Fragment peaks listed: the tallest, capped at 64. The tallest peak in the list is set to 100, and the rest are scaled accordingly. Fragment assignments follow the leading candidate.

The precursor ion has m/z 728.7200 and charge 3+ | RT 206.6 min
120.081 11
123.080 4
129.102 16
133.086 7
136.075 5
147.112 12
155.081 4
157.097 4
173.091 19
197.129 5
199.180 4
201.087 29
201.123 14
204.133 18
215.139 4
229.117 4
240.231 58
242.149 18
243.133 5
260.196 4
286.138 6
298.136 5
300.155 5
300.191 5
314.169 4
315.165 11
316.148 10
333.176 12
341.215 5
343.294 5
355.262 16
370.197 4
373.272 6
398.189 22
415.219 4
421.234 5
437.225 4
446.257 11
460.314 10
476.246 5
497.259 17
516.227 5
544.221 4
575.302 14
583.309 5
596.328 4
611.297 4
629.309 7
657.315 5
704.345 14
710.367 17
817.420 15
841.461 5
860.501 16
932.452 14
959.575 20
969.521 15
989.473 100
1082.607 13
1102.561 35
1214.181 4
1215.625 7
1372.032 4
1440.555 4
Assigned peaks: 147.112 (y1 +K), 204.133 (y2 +G), 333.176 (y3 +E), 446.257 (y4 +L), 575.302 (y5 +E), 704.345 (y6 +E), 817.420 (y7 +L), 932.452 (y8 +D), 989.473 (y9 +G), 1102.561 (y10 +L), 1215.625 (y11 +L), 201.087 (b2 +AE), 314.169 (b3 +L), 516.227 (b5 +DS), 629.309 (b6 +L), 841.461 (b8 +VL), 969.521 (b9 +Q), 1082.607 (b10 +L), 129.102 (y1-18), 315.165 (y3-18), 316.148 (y3-17), 611.297 (b6-18), 710.367 (b7-18), 173.091 (a2), 201.123 (int(SL)), 215.139 (int(EL-28)), 229.117 (int(LD)), 242.149 (int(LQ)), 243.133 (int(EL)), 286.138 (int(LGD)), 300.155 (int(LEG)), 300.191 (int(SLV)), 341.215 (int(VLQ)), 415.219 (int(DSLV))
Proposed peptide: AELDSLVLQLLGDLEELEGK, confident
Modified residues: none | Mass error: -8.7 ppm | Intensity explained: 64% | Bonds covered: 16 of 19 | Protein: Vacuolar ATPase assembly protein VMA22 (VMA22, Q96NT0) | Protein positions: 8-27 | Order taken from the database: A1-E2, D4-S5, V7-L8

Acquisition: Species: Homo sapiens. The sample: run type: fraction series; strain: HEK293; material: cells; dose: 1 mg peptide; fraction: 01. Protease for the digest: trypsin. MS2 fragmentation method: HCD.